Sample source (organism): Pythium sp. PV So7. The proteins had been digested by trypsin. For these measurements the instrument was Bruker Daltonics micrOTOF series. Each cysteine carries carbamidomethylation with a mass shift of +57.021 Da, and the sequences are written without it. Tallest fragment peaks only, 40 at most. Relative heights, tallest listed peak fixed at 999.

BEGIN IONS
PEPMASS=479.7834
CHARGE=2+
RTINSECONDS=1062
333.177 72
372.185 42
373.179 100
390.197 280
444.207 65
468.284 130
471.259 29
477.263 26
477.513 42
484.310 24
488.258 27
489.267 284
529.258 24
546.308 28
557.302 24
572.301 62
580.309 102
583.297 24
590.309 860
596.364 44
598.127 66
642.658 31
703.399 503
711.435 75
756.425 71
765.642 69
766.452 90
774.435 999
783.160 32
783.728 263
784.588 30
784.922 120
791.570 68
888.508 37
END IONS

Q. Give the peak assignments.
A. y3 at 333.18, y4-H2O at 372.19, y4 at 390.20, y5-H2O at 471.26, y5 at 489.27, y6-H2O at 572.30, y6 at 590.31, y7 at 703.40, y8-H2O at 756.43, y8 at 774.44

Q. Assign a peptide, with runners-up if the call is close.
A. ALAITVGDAK
Confidence in the match: confident, 99%
Not ruled out: none

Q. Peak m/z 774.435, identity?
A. The peak at m/z 774.435 is y8: the last 8 residues (AITVGDAK), charge 1+.

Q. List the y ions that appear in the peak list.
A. y3, y4, y5, y6, y7 and y8.

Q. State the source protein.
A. 4-hydroxyphenylpyruvate dioxygenase (P43SY_003425, A0AAD5LL67, Pythium insidiosum), residues 137 to 146.